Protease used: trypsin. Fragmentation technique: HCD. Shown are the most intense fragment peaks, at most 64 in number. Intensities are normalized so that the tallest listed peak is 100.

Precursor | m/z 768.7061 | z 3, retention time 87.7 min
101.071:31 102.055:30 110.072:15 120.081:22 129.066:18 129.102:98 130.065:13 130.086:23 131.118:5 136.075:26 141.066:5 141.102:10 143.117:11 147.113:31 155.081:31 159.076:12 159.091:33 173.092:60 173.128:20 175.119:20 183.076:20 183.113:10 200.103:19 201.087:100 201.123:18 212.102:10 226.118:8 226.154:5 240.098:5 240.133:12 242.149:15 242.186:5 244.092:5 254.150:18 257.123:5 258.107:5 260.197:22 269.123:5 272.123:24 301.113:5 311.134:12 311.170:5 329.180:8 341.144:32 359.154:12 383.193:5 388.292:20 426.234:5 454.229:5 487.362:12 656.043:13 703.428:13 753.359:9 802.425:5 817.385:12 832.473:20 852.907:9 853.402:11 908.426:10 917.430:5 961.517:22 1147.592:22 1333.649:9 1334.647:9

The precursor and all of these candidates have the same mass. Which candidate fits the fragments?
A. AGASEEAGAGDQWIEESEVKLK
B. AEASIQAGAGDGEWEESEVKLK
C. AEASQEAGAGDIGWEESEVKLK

Best fit: B
b and y ions matched: 9 for A, 15 for B and 11 for C.

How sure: secure, 99%
Fragment assignments: 101.07 Imm-Q | 102.06 Imm-E | 129.07 int(AG) | 129.10 y1-18 | 130.09 y1-17 | 141.07 int(AS-18) | 147.11 y1 | 159.08 int(AS) | 159.09 Imm-W | 173.09 a2 | 173.13 int(SI-28) | 183.08 b2-18 | 183.11 int(SI-18) | 200.10 int(QA) | 201.09 b2 | 201.12 int(SI) | 242.15 int(IQ) | 242.19 y2-18 | 244.09 int(AGD) | 257.12 int(QAG) | 260.20 y2 | 272.12 b3 | 301.11 int(GAGD) | 311.17 int(SIQ-18) | 329.18 int(SIQ) | 341.14 b4-18 | 359.15 b4 | 388.29 y3 | 454.23 b5-18 | 487.36 y4 | 703.43 y6 | 753.36 y13^2+ | 817.39 y15^2+ | 832.47 y7 | 852.91 y16^2+ | 853.40 y16^2+ 13C | 908.43 y17-17^2+ | 961.52 y8 | 1147.59 y9 | 1333.65 y11 | 1334.65 y11 13C